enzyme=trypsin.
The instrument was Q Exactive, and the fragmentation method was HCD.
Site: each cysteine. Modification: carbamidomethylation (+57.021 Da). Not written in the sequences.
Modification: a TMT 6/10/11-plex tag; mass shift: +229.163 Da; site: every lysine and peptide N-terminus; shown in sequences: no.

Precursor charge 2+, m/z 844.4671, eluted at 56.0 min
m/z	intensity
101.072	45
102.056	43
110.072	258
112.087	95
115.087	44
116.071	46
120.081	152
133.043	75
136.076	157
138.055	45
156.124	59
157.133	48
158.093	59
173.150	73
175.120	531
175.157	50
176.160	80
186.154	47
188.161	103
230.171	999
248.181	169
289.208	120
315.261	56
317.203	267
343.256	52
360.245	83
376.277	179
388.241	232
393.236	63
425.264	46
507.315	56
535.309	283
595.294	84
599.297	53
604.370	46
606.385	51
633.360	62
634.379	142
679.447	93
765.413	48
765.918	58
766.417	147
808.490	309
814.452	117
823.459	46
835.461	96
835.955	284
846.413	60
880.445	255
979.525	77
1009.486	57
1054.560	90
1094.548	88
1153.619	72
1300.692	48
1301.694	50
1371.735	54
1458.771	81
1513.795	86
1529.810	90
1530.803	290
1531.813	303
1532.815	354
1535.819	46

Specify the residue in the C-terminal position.
The residue is arginine (R).

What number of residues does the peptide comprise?
It has 10 residues.

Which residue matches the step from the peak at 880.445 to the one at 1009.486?
With a residue mass of 129.043, glutamate (E) matches the gap of 129.041.

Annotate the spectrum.
102.056	imm E
112.087	imm R-17
120.081	imm F
158.093	y1-17
175.120	y1
230.171	tag ion
289.208	a1
317.203	b1
360.245	a2
388.241	b2
507.315	a3
535.309	b3
606.385	a4
634.379	b4
679.447	y3
765.413	b5
808.490	y4
835.461	prec-18(2+)
835.955	prec-17(2+)
880.445	b6
1009.486	b7
1054.560	y6
1153.619	y7
1300.692	y8
1301.694	y8 isotope
1371.735	y9

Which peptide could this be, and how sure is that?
{"SAFVMDEFKR": "firm"}

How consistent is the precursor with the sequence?
Compared with the calculated m/z (844.4657), the error amounts to +1.6 ppm.